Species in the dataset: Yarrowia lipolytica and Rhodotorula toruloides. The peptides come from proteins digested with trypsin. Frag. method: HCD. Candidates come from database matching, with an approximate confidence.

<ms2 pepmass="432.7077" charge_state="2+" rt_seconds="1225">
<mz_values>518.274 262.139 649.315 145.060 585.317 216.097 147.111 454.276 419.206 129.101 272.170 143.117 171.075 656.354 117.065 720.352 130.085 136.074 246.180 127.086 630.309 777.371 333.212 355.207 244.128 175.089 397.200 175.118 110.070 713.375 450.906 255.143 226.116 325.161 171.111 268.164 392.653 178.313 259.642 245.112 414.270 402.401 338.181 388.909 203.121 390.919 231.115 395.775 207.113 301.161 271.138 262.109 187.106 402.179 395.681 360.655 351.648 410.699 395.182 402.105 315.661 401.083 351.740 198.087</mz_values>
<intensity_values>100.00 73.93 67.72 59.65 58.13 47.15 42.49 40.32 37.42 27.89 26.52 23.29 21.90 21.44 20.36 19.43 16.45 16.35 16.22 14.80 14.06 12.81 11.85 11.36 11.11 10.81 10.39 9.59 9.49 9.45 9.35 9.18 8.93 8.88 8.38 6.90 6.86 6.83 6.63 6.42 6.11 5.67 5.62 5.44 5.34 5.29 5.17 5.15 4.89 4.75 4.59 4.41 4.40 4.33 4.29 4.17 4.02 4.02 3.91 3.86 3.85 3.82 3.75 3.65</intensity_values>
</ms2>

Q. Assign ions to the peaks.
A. y4+ at 518.274 | y5+ at 649.315 | b2+ at 145.060 | y5-CH4SO+ at 585.317 | b3+ at 216.097 | y4-CH4SO+ at 454.276 | y3+ at 419.206 | y2+ at 272.170 | y6-CH4SO+ at 656.354 | a2+ at 117.065 | y6+ at 720.352 | y7+ at 777.371 | y3-CH4SO+ at 355.207 | y1+ at 175.118 | y7-CH4SO+ at 713.375 | y2-NH3+ at 255.143 | y5++ at 325.161 | y4++ at 259.642 | int(MV-CO) at 203.121 | int(MV) at 231.115 | y3-NH3+ at 402.179 | b3-H2O+ at 198.087

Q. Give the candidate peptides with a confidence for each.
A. SGAMVM(ox)PR [99%]

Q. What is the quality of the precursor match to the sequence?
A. Since the calculated m/z is 432.7069, the error works out to +1.7 ppm.